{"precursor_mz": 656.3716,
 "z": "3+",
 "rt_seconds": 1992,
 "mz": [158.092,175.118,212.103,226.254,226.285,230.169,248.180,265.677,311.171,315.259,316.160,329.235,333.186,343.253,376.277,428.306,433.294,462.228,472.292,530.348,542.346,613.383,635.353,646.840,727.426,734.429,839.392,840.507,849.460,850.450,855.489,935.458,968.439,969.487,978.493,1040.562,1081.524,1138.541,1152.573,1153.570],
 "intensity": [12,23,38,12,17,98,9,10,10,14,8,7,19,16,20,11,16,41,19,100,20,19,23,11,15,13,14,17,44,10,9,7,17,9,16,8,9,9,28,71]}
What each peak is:
mz,ion
376.277,y1
433.294,y2
530.348,y3
265.677,y3²⁺
840.507,y6
329.235,b1
428.306,b2
542.346,b3
613.383,b4
727.426,b5
855.489,b6
1040.562,b8
311.171,PNV internal
230.169,tag ion
Likeliest peptide: [+229.1629]-VVNANQNASPNVPGK[+229.1629] (prob. 0.99)
PTMs: a TMT 6/10/11-plex tag on the N-terminus and a TMT 6/10/11-plex tag on K15
Theoretical neutral mass: 1966.1002 Da
Matched intensity: 42%
Bond coverage: 11 of 14
Protein match: MAX gene-associated protein (MGA, Q8IWI9)
Species: Homo sapiens

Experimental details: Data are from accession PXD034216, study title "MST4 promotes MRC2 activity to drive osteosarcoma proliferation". Sample species: Homo sapiens. Sample details: strain: SaOS-2; material: osteosarcoma cells; tmt mix: MST4 overexpression and empty vector control, three replicates each. enzyme=trypsin. Fragmentation was carried out by HCD, with Orbitrap Fusion as the instrument.